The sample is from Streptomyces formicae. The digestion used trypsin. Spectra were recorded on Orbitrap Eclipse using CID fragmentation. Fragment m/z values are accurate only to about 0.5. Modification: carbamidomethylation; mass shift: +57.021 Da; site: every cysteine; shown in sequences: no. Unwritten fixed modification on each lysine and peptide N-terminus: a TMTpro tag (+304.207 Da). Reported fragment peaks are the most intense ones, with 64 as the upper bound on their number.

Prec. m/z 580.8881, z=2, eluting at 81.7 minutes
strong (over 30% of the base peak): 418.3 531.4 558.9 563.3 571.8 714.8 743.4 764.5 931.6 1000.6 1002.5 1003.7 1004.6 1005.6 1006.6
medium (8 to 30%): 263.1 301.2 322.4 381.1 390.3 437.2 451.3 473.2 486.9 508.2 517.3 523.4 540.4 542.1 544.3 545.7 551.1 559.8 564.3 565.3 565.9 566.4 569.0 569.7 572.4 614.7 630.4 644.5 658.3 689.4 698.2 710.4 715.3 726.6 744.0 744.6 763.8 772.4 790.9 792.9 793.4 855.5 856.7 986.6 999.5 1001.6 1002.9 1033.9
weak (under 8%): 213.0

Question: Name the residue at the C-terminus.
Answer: The residue is arginine (R).

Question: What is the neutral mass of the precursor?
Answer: Result 1159.762 Da; calc: (m/z − 1.00728) × 2.

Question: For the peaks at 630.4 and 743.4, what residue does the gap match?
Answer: Taking the difference yields 113.0, in agreement with leucine or isoleucine (L/I), residue mass 113.1.

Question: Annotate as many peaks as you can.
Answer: 517.3 -> y4; 630.4 -> y5 +L; 743.4 -> y6 +L; 418.3 -> b1 +L; 531.4 -> b2 +L; 644.5 -> b3 +L; 986.6 -> b6 +QTL; 855.5 -> b5-H2O; 390.3 -> a1; 571.8 -> p-H2O++

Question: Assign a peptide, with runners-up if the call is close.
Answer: LLLQTLR (0.95)

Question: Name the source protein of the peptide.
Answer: Formate dehydrogenase oxidoreductase protein (KY5_1960, A0A291Q608), residues 642 to 648 (not unique: other genes encoding it, 1).

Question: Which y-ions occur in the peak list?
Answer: y4, y5 and y6.

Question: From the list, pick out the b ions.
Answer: b1, b2, b3 and b6.

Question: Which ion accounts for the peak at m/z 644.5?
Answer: m/z 644.5 = b3; the first 3 residues (LLL), charge 1+.